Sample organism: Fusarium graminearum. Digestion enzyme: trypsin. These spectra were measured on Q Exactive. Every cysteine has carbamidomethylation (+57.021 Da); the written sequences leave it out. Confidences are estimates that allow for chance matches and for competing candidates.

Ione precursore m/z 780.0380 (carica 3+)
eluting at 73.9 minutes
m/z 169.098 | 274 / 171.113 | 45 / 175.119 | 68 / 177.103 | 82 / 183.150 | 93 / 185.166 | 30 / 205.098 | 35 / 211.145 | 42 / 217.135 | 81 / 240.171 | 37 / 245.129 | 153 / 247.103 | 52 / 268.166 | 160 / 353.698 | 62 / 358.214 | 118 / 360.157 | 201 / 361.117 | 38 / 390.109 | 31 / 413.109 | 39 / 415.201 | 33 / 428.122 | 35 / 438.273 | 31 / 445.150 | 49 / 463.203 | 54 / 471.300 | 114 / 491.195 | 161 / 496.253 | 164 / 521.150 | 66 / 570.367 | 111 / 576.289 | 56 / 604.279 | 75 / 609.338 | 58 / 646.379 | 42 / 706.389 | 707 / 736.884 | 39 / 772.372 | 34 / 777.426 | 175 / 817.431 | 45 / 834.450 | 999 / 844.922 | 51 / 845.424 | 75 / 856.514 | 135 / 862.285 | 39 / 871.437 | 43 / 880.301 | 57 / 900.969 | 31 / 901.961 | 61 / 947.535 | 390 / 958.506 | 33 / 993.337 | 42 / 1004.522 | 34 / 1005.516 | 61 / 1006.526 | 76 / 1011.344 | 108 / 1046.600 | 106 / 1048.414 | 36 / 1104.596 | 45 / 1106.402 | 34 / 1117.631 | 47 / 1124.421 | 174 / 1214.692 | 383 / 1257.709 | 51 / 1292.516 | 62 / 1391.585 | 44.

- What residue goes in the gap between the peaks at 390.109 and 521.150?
  They sit 131.041 apart, and that matches methionine (M) (residue mass 131.040).

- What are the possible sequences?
  GGDCMPFDMIPAVLGAPISAYR
Conf.: 99%

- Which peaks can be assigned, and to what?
  169.10: int(PA); 171.11: int(AV); 175.12: y1; 183.15: int(IP-CO); 211.15: int(IP); 217.14: int(PF-CO); 245.13: int(PF); 268.17: int(PAV); 353.70: y6 2+; 360.16: int(PFD); 390.11: b4; 438.27: int(PAVLG); 491.20: int(MPFD); 496.25: y4; 521.15: b5; 604.28: int(PFDMI); 609.34: y5; 706.39: y6; 777.43: y7; 817.43: y8-NH3; 834.45: y8; 862.29: b8-H2O; 880.30: b8; 900.97: y17-NH3 2+; 947.54: y9; 993.34: b9-H2O; 1011.34: b9; 1046.60: y10; 1106.40: b10-H2O; 1117.63: y11; 1124.42: b10; 1214.69: y12; 1292.52: b12; 1391.59: b13

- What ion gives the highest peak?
  Peak at m/z 834.450, assigned y8: the last 8 residues (GAPISAYR), charge 1+.

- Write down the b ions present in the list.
  b4, b5, b8, b9, b10, b12 and b13.